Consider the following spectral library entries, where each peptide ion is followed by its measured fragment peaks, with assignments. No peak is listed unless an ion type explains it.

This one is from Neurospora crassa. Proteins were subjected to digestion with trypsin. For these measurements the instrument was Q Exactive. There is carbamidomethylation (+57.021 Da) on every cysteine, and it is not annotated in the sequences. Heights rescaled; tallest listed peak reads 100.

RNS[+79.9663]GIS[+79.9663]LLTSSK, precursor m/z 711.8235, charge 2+
112.087 Th / 20 "Imm-R-NH3"
129.103 Th / 100 "y1-H2O"
130.087 Th / 41 "y1-NH3"
147.113 Th / 66 "y1"
216.135 Th / 27 "y2-H2O"
234.145 Th / 71 "y2"
271.151 Th / 31 "b2"
321.178 Th / 61 "y3"
340.173 Th / 53 "b3-H3PO4"
422.226 Th / 52 "y4"
662.837 Th / 44 "parent-H3PO4++"
677.277 Th / 14 "b6-H3PO4"
790.362 Th / 24 "b7-H3PO4"
903.448 Th / 13 "b8-H3PO4"
Assignment confidence: very strong, 99%

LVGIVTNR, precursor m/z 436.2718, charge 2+
112.087 Th / 16 "Imm-R-NH3"
158.093 Th / 20 "y1-NH3"
175.119 Th / 100 "y1"
185.165 Th / 86 "a2"
213.160 Th / 20 "b2"
270.181 Th / 17 "b3"
272.136 Th / 13 "y2-NH3"
390.213 Th / 11 "y3"
489.279 Th / 28 "y4"
659.385 Th / 87 "y6"
758.451 Th / 11 "y7"
Assignment confidence: very strong, 99%

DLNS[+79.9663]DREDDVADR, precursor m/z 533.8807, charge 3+
112.087 Th / 7 "Imm-R-NH3"
158.093 Th / 7 "y1-NH3"
175.119 Th / 52 "y1"
181.097 Th / 8 "y3++"
201.124 Th / 100 "a2"
361.184 Th / 13 "y3"
460.252 Th / 22 "y4"
488.228 Th / 11 "y8++"
545.740 Th / 6 "y9++"
575.278 Th / 8 "y5"
580.251 Th / 9 "y10-H3PO4++"
637.275 Th / 50 "y11-H3PO4++"
Assignment confidence: very strong, 99%

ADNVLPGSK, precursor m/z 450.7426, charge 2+
129.103 Th / 100 "y1-H2O"
130.087 Th / 30 "y1-NH3"
147.113 Th / 35 "y1"
159.077 Th / 21 "a2"
187.071 Th / 14 "b2"
301.114 Th / 12 "b3"
388.220 Th / 68 "y4"
501.306 Th / 18 "y5"
Assignment confidence: very strong, 99%

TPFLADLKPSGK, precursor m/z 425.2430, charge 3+
120.081 Th / 53 "Imm-F"
129.103 Th / 100 "y1-H2O"
130.087 Th / 9 "y1-NH3"
147.113 Th / 9 "y1"
171.113 Th / 15 "a2"
199.108 Th / 9 "b2"
204.135 Th / 15 "y2"
291.167 Th / 15 "y3"
300.155 Th / 8 "int(LAD)"
346.178 Th / 5 "b3"
358.215 Th / 7 "int(PFL)"
370.208 Th / 10 "y4-H2O"
388.219 Th / 59 "y4"
408.236 Th / 5 "y8++"
516.315 Th / 7 "y5"
629.395 Th / 5 "y6"
744.426 Th / 5 "y7"
815.463 Th / 10 "y8"
Assignment confidence: very strong, 99%